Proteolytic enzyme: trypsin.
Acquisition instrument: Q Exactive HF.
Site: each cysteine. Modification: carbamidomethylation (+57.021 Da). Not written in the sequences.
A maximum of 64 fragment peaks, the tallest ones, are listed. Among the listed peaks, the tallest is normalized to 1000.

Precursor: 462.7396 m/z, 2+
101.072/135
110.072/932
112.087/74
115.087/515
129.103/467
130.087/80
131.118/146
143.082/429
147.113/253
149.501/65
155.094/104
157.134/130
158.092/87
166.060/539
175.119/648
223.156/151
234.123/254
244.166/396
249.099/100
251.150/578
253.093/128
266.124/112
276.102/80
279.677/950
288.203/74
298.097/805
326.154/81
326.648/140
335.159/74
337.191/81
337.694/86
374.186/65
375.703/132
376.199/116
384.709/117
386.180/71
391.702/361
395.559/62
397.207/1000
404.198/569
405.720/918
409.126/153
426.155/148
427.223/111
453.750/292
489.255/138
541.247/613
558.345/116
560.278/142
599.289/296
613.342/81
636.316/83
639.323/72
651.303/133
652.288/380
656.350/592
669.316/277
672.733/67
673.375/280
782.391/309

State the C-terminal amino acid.
Lysine, symbol K.

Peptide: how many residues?
Number of residues: 8.

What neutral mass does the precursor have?
923.465 Da, the result of (m/z minus 1.00728) times 2.

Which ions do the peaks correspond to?
101.072 imm. Q; 110.072 imm. H; 115.087 a2+; 129.103 y1-H2O+; 130.087 y1-NH3+; 143.082 b2+; 147.113 y1+; 244.166 y2+; 326.648 y5-NH3++; 335.159 y5++; 391.702 y6++; 404.198 y3+; 426.155 internal QHC; 427.223 y7++; 541.247 y4+; 652.288 y5-NH3+; 669.316 y5+; 782.391 y6+

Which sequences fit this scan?
- AALQHCPK: 0.99

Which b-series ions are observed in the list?
b2.

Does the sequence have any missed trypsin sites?
No missed sites.